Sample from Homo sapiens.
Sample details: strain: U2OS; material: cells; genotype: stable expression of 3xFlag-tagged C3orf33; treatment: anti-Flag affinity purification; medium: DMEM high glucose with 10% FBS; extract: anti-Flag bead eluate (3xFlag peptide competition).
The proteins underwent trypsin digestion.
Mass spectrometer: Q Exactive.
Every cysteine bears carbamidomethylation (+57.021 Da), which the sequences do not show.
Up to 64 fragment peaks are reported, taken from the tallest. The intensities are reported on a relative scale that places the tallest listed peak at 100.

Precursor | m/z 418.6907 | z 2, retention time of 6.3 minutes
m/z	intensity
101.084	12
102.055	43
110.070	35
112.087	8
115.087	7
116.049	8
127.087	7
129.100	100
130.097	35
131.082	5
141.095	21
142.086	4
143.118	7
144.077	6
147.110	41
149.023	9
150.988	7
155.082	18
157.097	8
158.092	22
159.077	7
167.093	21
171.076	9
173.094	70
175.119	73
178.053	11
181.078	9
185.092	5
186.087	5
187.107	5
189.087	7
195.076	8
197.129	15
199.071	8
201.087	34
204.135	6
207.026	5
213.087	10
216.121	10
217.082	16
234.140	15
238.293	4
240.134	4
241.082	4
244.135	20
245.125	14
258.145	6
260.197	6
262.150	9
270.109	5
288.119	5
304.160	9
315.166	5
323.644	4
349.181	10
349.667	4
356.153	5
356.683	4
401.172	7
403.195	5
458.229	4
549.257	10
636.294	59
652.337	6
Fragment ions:
102.055: Imm-E
112.087: Imm-R-NH3
158.092: y1-NH3
173.094: a2
175.119: y1
201.087: b2
245.125: y2-NH3
262.150: y2
270.109: b3-H2O
288.119: b3
349.181: y3
403.195: y4-NH3
549.257: y5
636.294: y6
Best match: AESEASSR [high]
Theoretical neutral mass: 835.3672 Da; Explained intensity: 38%; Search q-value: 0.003; Organism: Homo sapiens; Observed mass: 835.367 Da; Order taken from the database: A1-E2, E4-A5